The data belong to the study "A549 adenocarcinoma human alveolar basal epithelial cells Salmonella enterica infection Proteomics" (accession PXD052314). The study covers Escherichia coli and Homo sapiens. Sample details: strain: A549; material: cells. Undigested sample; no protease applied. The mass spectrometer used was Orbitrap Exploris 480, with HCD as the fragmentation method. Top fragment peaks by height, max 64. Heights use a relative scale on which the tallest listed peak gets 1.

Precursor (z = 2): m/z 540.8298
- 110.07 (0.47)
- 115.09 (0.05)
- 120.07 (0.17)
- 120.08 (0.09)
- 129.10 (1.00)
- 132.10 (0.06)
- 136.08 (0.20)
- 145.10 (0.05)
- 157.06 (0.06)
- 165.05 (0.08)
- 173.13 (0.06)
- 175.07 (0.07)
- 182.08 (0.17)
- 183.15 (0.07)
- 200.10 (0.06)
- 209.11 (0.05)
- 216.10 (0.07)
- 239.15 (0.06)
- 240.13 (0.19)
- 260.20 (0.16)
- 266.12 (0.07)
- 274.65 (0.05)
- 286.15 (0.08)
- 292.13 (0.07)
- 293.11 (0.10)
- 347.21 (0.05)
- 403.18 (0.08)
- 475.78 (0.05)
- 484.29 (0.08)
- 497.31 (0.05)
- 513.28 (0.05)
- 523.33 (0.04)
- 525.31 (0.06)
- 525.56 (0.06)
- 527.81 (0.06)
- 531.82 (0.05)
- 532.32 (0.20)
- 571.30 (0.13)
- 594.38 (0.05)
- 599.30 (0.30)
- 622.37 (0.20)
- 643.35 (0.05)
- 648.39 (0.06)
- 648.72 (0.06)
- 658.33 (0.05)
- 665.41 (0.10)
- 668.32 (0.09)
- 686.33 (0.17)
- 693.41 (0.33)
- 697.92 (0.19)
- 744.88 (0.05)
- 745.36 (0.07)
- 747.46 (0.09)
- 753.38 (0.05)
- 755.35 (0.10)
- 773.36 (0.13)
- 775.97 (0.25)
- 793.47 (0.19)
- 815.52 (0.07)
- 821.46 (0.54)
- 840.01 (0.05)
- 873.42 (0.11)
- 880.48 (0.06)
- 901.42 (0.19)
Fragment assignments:
| m/z | ion |
|---|---|
| 132.10 | y1 +L |
| 260.20 | y2 +K |
| 622.37 | b6 |
| 693.41 | b7 +A |
| 347.21 | b7++ |
| 821.46 | b8 +Q |
| 665.41 | a7 |
| 793.47 | a8 |
| 532.32 | precursor-NH3++ |
Call: RPTGPLAQKL
Est. probability: 0.90
Other contenders: none found
PTMs: none
Formula: C48H85N15O13
Calculated monoisotopic mass: 1079.6451 Da
Precursor mass error: -0.1 ppm
Intensity explained: 23%
Bond coverage: 4 of 9
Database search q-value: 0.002
Protein: Ubiquitin-associated and SH3 domain-containing protein B (UBASH3B, Q8TF42)
Position in protein: 95-104
Species: Homo sapiens
Residues the ladder does not order: R1-L6